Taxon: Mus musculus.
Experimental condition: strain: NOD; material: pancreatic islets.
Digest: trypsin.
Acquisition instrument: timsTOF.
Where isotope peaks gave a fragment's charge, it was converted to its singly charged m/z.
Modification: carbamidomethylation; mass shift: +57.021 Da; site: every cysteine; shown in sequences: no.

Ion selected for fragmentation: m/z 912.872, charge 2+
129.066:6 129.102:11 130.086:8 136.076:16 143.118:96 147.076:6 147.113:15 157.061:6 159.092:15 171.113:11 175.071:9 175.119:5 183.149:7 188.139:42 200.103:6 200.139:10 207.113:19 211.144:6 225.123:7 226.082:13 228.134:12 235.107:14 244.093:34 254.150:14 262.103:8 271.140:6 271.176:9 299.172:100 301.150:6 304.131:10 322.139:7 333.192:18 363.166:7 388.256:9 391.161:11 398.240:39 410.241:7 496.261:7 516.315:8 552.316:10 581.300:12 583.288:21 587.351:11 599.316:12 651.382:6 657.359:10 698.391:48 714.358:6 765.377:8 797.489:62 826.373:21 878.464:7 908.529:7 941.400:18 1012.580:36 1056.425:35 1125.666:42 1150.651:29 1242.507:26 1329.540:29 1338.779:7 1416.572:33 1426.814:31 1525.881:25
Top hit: SSSFSSWDDGADSYWK
Est. probability: 99%
Mods: none
Calculated monoisotopic mass: 1823.7275 Da
Bond coverage: 12 of 15
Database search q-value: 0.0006
Protein's organism: Mus musculus
Precursor neutral mass: 1823.729 Da
Order not fixed by the main ion series: G10-D12
Fragment matches: 147.113 is y1, 333.192 is y2, 496.261 is y3, 583.288 is y4, 826.373 is y7, 941.400 is y8, 1056.425 is y9, 1242.507 is y10, 1329.540 is y11, 1416.572 is y12, 175.071 is b2, 262.103 is b3, 129.102 is y1-H2O, 130.086 is y1-NH3, 157.061 is b2-H2O, 244.093 is b3-H2O, 391.161 is b4-H2O, 147.076 is a2, 304.131 is int(SSF-H2O), 322.139 is int(SSF), 136.076 is imm Y, 159.092 is imm W